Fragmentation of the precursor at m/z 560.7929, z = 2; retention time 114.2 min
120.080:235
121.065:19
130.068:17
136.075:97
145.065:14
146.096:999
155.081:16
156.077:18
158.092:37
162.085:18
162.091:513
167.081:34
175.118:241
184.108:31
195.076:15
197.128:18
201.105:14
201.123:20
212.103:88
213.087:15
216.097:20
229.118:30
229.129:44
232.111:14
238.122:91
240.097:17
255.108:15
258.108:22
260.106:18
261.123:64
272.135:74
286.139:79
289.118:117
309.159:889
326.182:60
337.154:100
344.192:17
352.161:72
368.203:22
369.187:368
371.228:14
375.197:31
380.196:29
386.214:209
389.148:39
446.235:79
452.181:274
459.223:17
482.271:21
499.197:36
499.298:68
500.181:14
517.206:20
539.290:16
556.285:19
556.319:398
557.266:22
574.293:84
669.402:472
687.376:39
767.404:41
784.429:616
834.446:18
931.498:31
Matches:
* (+26)-YFDLGLPNR [fairly high]
PTMs: an acetaldehyde adduct on the N-terminus; Mass error: -0.0 ppm; Share of listed intensity explained: 69%; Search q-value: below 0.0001; Protein: Isocitrate dehydrogenase [NADP], mitochondrial (IDH2, P48735); Protein positions: 81-89; Precursor neutral mass: 1119.571 Da; Order taken from the database: P7-N8
Peak identities:
120.080: imm(F)
136.075: imm(Y)
158.092: y1-NH3
162.091: a1
175.118: y1
184.108: internal PN-CO
201.123: internal DL-CO
212.103: internal PN
229.118: internal DL
272.135: y2-NH3
286.139: internal DLG
309.159: a2
337.154: b2
368.203: y3-H2O
369.187: y3-NH3
386.214: y3
452.181: b3
482.271: y4-NH3
499.298: y4
539.290: y5-NH3
556.319: y5
669.402: y6
767.404: y7-NH3
784.429: y7
931.498: y8

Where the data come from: Source species: Homo sapiens. Experimental condition: strain: OCI-AML5; material: cells. The proteins underwent trypsin digestion. Fragmentation: HCD; instrument: Q Exactive HF.